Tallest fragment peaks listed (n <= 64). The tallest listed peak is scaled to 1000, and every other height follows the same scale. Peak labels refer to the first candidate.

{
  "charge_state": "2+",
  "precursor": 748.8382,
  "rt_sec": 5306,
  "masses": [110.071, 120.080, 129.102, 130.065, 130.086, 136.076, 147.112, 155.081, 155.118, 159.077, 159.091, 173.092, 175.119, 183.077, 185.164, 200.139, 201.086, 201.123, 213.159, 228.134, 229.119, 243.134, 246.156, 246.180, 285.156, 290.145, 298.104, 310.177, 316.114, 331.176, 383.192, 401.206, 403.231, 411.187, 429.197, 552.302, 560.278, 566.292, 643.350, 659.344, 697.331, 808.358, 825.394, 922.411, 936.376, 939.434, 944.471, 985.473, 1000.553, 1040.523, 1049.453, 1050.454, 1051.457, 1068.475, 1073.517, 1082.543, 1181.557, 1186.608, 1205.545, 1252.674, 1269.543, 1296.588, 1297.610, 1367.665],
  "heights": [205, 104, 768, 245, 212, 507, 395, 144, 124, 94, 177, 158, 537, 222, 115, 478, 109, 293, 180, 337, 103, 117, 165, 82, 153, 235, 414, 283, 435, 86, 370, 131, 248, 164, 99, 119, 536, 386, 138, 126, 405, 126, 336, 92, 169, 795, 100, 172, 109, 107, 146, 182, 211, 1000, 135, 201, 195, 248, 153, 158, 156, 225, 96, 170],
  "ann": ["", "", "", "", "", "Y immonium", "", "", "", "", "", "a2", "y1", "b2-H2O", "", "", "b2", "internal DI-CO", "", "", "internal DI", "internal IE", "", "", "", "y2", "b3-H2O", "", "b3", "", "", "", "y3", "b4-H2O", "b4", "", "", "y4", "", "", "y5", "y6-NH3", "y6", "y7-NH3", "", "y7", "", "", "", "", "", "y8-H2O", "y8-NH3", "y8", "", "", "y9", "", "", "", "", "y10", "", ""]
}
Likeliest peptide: EADIENQMYLDR [very high]
Modifications: none | Elemental formula: C62H97N17O24S | Calculated mass: 1495.6613 Da | Intensity explained: 49% | Backbone bonds with an ion: 10 of 11

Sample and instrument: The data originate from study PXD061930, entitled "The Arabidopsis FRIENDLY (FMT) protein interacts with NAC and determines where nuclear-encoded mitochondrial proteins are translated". Source species: Arabidopsis thaliana. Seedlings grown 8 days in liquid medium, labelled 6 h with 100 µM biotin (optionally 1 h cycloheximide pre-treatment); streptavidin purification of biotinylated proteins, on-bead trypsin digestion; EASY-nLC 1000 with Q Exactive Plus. Enzymatic digestion was performed using trypsin. Mass spectrometer: Q Exactive Plus.